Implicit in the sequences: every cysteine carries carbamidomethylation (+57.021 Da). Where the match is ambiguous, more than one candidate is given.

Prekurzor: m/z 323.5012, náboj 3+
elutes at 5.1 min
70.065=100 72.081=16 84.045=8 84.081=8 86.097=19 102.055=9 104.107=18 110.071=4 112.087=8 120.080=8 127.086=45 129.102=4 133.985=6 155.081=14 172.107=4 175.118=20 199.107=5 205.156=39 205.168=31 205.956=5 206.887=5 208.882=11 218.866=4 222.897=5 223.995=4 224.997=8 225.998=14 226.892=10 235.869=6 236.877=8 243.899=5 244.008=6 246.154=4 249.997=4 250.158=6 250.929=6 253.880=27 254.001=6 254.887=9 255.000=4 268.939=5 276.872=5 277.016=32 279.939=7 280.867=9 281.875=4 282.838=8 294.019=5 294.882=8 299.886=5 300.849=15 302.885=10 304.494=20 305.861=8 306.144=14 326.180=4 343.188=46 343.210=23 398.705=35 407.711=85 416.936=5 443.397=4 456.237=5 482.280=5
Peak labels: 175.118: y1, 246.154: y2, 343.210: y3, 172.107: y3++, 250.158: y4++, 343.188: y6++, 407.711: y7++, 456.237: y8++, 304.494: y8+++, 155.081: b2, 326.180: y3-NH3, 482.280: y4-NH3, 398.705: y7-H2O++, 127.086: a2, 70.065: imm(P), 84.045: imm(E-H2O), 102.055: imm(E), 112.087: imm(R-NH3)
Possible sequences:
  GPEGERPAR, 99%
Mods: none | Molecular formula: C39H65N15O14 | Calculated mass: 967.4835 Da

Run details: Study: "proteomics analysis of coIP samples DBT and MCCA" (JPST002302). Sample: Mus musculus. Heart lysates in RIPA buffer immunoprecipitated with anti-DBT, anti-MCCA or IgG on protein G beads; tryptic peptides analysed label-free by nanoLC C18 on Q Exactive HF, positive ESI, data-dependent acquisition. Recorded for this sample: genotype: wild type; treatment: anti-MCCA antibody pull-down. The digest was prepared with trypsin. How were the ions fragmented? By HCD.